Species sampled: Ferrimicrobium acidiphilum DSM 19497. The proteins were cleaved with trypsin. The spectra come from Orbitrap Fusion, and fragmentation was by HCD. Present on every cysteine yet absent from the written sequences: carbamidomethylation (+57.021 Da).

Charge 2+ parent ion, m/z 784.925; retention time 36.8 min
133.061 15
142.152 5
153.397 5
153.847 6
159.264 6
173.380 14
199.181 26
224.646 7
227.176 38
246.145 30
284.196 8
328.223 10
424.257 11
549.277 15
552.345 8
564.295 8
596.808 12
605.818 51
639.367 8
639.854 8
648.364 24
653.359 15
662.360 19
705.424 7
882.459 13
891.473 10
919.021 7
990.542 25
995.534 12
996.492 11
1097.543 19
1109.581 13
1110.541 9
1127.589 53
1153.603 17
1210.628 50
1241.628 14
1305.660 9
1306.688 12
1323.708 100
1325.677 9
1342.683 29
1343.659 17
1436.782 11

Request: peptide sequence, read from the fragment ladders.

The precursor ion at m/z 784.925 carries charge 2+, so its neutral mass is 1567.835 Da.

y series, C-terminal residue first, counted from water plus a proton (19.018):
y1 133.061: +114.043 = N
y2 246.145: +113.084 = L/I
y? 1127.589: +881.444 = a stretch of undetermined residues
y? 1241.628: +114.039 = N
y? 1342.683: +101.055 = T
Going from the last y ion to the whole peptide (MH+): 226.16 = possibly L/I + L/I

b ladder, starting at 1.007 for a proton, read from the N-terminus:
b2 227.176: +226.169 = possibly L/I + L/I
b3 328.223: +101.047 = T
b? 891.473: +563.250 = a stretch of undetermined residues
b? 990.542: +99.069 = V
b? 1153.603: +163.061 = Y
b? 1210.628: +57.025 = G
b? 1323.708: +113.080 = L/I
b? 1436.782: +113.074 = L/I
From the last b ion to the whole peptide (MH+ - H2O): 114.05 = N

Given the precursor mass, the b ion at 891.473 and the y ion at 1127.589 break bonds that are 449.21 apart: a stretch of undetermined residues

Sequence with mass gaps: <226.169>TN<449.21>VYGLLN. Any L could be I.

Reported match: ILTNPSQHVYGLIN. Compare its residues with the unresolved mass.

IL weighs 226.168, for the gap of 226.169.
PSQH weighs 449.202, for the gap of 449.21.
Calculated mass 1567.836 Da; observed 1567.835 Da.

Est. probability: 0.99
Labelled peaks:
- y1, 133.061
- a2, 199.181
- b2, 227.176
- y2, 246.145
- int. GLI, 284.196
- b3, 328.223
- b4-H2O, 424.257
- int. PSQHV, 549.277
- y10^2, 564.295
- b11-H2O^2, 596.808
- b11^2, 605.818
- b12-H2O^2, 653.359
- b12^2, 662.360
- b8, 891.473
- b9, 990.542
- y10-H2O, 1109.581
- y10, 1127.589
- b10, 1153.603
- b11, 1210.628
- y11, 1241.628
- b12-NH3, 1306.688
- b12, 1323.708
- y12, 1342.683
- b13, 1436.782